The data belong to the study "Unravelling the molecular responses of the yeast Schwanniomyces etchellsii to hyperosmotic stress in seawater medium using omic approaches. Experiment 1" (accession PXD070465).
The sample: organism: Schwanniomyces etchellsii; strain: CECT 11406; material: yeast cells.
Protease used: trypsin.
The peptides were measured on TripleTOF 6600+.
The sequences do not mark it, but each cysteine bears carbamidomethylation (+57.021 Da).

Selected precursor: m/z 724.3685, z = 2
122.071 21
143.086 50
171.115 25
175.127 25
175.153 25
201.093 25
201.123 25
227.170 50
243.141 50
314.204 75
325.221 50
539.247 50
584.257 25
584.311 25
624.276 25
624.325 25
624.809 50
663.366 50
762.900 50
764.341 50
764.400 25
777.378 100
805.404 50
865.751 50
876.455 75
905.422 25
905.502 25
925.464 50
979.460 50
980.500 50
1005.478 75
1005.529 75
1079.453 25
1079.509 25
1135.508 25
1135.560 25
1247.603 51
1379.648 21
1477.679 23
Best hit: TVLEEVDSATLDR
Estimated confidence: probable, 90%
Other contenders: none in contention
Modifications: none | Formula: C60H102N16O25 | Theoretical neutral mass: 1446.7202 Da | Precursor mass error: +1.5 ppm | Backbone bonds with an ion: 5 of 12 | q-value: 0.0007 | Measured neutral mass: 1446.722 Da | Residues whose order the peaks leave open: T1-V2, D7-R13
Fragment annotation: 201.12 is b2; 314.20 is b3; 777.38 is y7; 876.46 is y8; 1005.48 is y9; 1247.60 is y11